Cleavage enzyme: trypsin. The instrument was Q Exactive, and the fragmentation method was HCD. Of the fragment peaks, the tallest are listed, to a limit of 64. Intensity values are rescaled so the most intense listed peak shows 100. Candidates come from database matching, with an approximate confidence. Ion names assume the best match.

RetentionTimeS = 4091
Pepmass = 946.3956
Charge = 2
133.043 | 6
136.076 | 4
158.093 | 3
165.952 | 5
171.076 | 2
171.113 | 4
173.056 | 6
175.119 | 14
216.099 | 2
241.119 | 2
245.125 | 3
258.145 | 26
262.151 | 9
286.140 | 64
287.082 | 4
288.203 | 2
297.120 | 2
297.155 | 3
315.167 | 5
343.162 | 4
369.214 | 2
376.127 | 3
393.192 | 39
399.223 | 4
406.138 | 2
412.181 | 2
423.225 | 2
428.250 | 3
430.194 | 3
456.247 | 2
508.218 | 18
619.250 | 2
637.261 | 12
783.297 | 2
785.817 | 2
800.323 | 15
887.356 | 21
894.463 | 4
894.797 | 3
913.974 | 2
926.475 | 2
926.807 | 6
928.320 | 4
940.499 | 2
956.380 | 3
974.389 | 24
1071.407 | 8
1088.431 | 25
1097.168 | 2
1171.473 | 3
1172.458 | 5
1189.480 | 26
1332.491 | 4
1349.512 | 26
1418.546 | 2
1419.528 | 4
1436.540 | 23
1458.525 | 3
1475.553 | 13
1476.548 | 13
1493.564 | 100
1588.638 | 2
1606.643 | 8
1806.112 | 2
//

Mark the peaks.
175.119 [y1] | 393.192 [y3] | 508.218 [y4] | 637.261 [y5] | 800.323 [y6] | 887.356 [y7] | 974.389 [y8] | 1088.431 [y9] | 1189.480 [y10] | 1349.512 [y11] | 1436.540 [y12] | 1493.564 [y13] | 1606.643 [y14] | 173.056 [b2] | 286.140 [b3] | 399.223 [b4] | 456.247 [b5] | 158.093 [y1-17] | 619.250 [y5-18] | 783.297 [y6-17] | 956.380 [y8-18] | 1071.407 [y9-17] | 1171.473 [y10-18] | 1172.458 [y10-17] | 1332.491 [y11-17] | 1419.528 [y12-17] | 1475.553 [y13-18] | 1476.548 [y13-17] | 1588.638 [y14-18] | 258.145 [a3] | 428.250 [a5] | 171.113 [internal GL] | 216.099 [internal TN] | 376.127 [internal C(cam)TN] | 406.138 [internal GSC(cam)T] | 133.043 [immonium C(cam)] | 136.076 [immonium Y]

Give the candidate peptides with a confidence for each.
DGLIGSC(cam)TNSSYEDM(ox)AR
Estimated probability: 99%

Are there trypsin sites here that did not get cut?
Count: 0.